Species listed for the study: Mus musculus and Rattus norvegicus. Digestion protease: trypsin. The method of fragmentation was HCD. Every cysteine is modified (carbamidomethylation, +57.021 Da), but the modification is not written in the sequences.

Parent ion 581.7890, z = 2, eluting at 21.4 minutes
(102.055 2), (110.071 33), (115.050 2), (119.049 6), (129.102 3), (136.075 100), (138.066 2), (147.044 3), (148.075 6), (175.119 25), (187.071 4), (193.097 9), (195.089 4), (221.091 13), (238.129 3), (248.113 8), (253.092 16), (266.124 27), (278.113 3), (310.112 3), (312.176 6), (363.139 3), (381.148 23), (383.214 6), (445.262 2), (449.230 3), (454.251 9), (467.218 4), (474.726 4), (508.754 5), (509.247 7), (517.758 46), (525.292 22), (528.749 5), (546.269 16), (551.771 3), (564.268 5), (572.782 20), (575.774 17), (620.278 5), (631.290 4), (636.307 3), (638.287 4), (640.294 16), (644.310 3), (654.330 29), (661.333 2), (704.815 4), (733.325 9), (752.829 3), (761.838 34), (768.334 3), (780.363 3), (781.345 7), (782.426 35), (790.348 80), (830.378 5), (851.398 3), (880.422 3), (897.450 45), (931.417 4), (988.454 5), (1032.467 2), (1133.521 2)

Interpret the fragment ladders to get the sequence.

Charge 2+ and m/z 581.7890 put the neutral mass of the precursor at 1161.563 Da.

y series, C-terminal residue first, counted from water plus a proton (19.018):
y1 175.119: +156.101 = R
y2 312.176: +137.057 = H
y3 383.214: +71.038 = A
y4 454.251: +71.037 = A
y5 525.292: +71.041 = A
y6 654.330: +129.038 = E
y7 782.426: +128.096 = K
y8 897.450: +115.024 = D
What remains between the final y ion and the whole peptide (MH+)? 265.12 = maybe H + Q; order not shown

b series | from N-terminus | start H+ (1.007):
b 266.124: +265.117 = maybe H + Q; order not shown
b 381.148: +115.024 = D
b 509.247: +128.099 = K
b 638.287: +129.040 = E
b 780.363: +142.076 = maybe A + A
b 851.398: +71.035 = A
b 988.454: +137.056 = H
From the last b ion to the whole peptide (MH+ - H2O): 156.11 = R

Together the steps give <265.117>DKEAAAHR, with each open stretch written as its mass.

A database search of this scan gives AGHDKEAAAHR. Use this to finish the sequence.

Gap 265.117 -> AGH (265.117)
Whole peptide: calculated 1161.564 Da, measured 1161.563.

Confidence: 0.99
Peak assignments:
175.119: y1
312.176: y2
383.214: y3
454.251: y4
525.292: y5
654.330: y6
782.426: y7
897.450: y8
449.230: y8^2
517.758: y9^2
546.269: y10^2
266.124: b3
381.148: b4
509.247: b5
638.287: b6
780.363: b8
851.398: b9
988.454: b10
880.422: y8-17
508.754: y9-18^2
248.113: b3-18
363.139: b4-18
620.278: b6-18
238.129: a3
572.782: p-18^2
195.089: int(GH)
253.092: int(HD)
310.112: int(GHD)
102.055: Imm-E
110.071: Imm-H